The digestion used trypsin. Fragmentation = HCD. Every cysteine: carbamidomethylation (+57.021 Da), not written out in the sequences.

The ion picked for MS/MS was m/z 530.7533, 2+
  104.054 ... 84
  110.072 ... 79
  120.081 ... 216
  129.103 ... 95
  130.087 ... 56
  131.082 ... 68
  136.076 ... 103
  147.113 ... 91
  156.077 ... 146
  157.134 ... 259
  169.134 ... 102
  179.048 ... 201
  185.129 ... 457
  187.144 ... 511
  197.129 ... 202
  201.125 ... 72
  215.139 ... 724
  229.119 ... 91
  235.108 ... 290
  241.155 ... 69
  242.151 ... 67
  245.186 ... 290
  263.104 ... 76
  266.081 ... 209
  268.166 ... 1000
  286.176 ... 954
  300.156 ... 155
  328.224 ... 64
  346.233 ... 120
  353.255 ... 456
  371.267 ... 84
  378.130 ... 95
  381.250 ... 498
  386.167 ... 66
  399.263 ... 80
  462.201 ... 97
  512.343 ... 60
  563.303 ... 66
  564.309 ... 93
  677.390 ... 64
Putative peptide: DFDLAITEH [30%]
Interpreted peaks: 110.072 immonium H, 120.081 immonium F, 156.077 y1, 235.108 a2, 263.104 b2, 378.130 b3, 386.167 y3